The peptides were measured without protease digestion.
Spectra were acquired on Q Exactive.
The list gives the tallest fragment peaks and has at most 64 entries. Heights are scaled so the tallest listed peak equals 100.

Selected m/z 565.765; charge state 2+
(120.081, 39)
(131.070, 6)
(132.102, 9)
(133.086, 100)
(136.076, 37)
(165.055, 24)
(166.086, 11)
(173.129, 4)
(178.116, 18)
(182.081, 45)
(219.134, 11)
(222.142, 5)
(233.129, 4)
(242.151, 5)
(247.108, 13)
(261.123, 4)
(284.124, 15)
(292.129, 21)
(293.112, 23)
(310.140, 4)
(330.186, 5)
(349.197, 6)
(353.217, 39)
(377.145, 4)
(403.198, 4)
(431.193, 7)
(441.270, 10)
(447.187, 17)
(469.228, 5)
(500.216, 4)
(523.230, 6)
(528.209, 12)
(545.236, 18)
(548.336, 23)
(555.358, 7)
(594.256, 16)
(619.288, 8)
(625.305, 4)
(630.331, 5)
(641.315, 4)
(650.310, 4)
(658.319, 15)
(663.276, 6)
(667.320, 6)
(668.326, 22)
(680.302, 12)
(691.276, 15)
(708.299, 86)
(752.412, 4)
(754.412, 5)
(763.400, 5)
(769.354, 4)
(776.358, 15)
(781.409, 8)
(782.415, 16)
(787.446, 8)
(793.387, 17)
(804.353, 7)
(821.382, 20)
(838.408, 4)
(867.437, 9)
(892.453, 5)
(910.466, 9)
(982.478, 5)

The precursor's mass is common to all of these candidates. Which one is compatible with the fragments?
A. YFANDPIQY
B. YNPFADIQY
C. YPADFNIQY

The answer is C. Matching the b and y ions to the spectrum gives 4 for A, 4 for B and 7 for C.

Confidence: very strong, 99%
Explained peaks:
* 120.081 = F immonium
* 136.076 = Y immonium
* 182.081 = y1
* 233.129 = a2
* 261.123 = b2
* 284.124 = internal PAD
* 292.129 = y2-H2O
* 293.112 = y2-NH3
* 310.140 = y2
* 377.145 = internal DFN
* 431.193 = internal PADF
* 447.187 = b4
* 545.236 = internal PADFN
* 594.256 = b5
* 658.319 = internal PADFNI
* 680.302 = a6
* 691.276 = b6-NH3
* 708.299 = b6
* 793.387 = a7
* 804.353 = b7-NH3
* 821.382 = b7